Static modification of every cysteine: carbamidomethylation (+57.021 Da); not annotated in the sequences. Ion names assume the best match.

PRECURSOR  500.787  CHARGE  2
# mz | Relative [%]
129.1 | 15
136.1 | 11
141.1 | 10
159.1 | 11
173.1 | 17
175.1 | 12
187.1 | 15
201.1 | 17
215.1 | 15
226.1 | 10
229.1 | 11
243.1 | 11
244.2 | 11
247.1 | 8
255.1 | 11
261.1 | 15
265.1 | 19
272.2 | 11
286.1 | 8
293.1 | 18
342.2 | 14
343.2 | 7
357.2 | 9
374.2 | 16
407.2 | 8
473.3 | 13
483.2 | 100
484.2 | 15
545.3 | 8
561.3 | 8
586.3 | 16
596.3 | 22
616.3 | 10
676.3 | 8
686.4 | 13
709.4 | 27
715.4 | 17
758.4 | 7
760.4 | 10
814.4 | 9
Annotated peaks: 261.1 (y2 +NK) | 374.2 (y3 +L) | 473.3 (y4 +V) | 586.3 (y5 +L) | 715.4 (y6 +E) | 814.4 (y7 +V) | 187.1 (b2 +AD) | 286.1 (b3 +V) | 129.1 (y1-H2O) | 243.1 (y2-H2O) | 357.2 (y3-NH3) | 159.1 (a2)
ID: ADVELVLNK, probability 99%
Formula: C44H77N11O15
Calculated mass: 999.5601 Da
From protein: HAD-superfamily hydrolase, subfamily IA, variant 3 (Tery_1995, Q113S9)
Taxon: Trichodesmium erythraeum
Measured neutral mass: 999.559 Da
Order not fixed by the main ion series: A1-D2, N8-K9

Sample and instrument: The sample material stems from Trichodesmium erythraeum IMS101. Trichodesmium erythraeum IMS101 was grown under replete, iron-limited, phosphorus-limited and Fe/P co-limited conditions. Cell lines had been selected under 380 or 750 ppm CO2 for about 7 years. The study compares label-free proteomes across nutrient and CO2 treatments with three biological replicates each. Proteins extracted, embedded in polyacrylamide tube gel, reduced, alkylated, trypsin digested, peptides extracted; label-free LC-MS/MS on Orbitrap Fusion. Sample details: strain: IMS101. Proteins were digested with trypsin. Which instrument? Orbitrap Fusion. Fragment m/z values are accurate only to about 0.5.